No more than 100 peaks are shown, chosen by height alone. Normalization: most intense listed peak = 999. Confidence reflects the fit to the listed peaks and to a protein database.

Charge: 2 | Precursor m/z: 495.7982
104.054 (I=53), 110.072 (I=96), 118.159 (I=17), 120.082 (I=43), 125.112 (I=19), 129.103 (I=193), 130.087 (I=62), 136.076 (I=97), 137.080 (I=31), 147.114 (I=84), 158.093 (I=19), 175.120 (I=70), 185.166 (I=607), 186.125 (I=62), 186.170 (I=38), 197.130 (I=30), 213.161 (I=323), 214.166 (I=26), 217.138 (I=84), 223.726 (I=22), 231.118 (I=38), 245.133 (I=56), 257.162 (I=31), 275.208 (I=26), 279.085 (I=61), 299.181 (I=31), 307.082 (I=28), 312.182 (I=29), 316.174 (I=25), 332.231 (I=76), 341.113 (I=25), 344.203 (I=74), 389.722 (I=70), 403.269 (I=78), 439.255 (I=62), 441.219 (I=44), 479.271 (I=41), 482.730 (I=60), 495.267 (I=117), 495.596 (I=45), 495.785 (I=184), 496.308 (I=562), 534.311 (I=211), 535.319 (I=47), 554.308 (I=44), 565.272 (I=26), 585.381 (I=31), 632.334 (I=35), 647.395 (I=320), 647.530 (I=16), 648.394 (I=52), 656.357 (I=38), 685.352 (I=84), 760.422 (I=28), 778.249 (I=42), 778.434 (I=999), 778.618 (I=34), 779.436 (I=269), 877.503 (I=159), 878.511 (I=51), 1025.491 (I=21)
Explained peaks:
* 147.114 = y1 +K
* 275.208 = y2 +K
* 332.231 = y3 +G
* 403.269 = y4 +A
* 534.311 = y5 +M
* 647.395 = y6 +L
* 778.434 = y7 +M
* 389.722 = y7++
* 877.503 = y8 +V
* 439.255 = y8++
* 213.161 = b2 +LV
* 344.203 = b3 +M
* 129.103 = y1-H2O
* 130.087 = y1-NH3
* 185.166 = a2
* 186.125 = int. GK
* 217.138 = int. ML-CO
* 231.118 = int. VM
* 245.133 = int. ML
* 257.162 = int. AGK
* 104.054 = imm M
* 186.170 = a2 isotope
* 214.166 = b2 isotope
* 535.319 = y5 isotope
* 648.394 = y6 isotope
* 779.436 = y7 isotope
* 878.511 = y8 isotope
Putative peptide: LVMLMAGKK
How sure: 99%
Mods: none
Chemical formula: C44H83N11O10S2
Monoisotopic mass: 989.5766 Da
Cleavages seen: 8 of 8
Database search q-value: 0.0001
From protein: Aspartate--tRNA(Asp/Asn) ligase (aspS, A0A1M6IE55)
Residues whose order the peaks leave open: none

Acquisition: Biological source: Desulfofundulus sp. TPOSR. Conditions of this sample: strain: TPOSR (DSM 110707); genome: GCF_011393055.1; material: cells; treatment: lactate (20 mM) as electron donor; time: mid-exponential phase. Protease for the digest: trypsin. MS2 spectra: HCD, acquired on Orbitrap Exploris 480.